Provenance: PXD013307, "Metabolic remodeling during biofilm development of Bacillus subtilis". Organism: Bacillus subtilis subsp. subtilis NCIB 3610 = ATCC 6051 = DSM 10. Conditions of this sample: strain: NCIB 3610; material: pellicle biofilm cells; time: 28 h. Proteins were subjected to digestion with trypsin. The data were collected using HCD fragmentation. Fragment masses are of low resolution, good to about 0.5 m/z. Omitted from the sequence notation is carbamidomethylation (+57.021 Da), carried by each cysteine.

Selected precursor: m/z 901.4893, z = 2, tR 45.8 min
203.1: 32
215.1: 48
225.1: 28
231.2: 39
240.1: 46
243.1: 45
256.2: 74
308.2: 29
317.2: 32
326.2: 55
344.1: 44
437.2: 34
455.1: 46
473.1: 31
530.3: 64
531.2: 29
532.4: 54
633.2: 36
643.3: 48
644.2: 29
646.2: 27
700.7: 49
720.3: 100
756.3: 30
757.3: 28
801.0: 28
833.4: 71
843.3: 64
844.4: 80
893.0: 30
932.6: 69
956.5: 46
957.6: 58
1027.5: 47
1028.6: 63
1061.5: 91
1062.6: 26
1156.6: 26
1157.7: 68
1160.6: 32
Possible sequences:
- TTAEKDEALSLIANGLR: 99%
Elemental formula: C76H132N22O28
Error: +3.3 ppm
Explained intensity: 22%
Cleavages seen: 9 of 16
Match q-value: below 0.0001
Species: Bacillus subtilis
Observed mass: 1800.964 Da
Residues whose order the peaks leave open: A3-K5, A13-R17
Assigned peaks:
203.1,b2
530.3,y5
531.2,b5
643.3,y6
646.2,b6
756.3,y7
843.3,y8
956.5,y9
1027.5,y10
1156.6,y11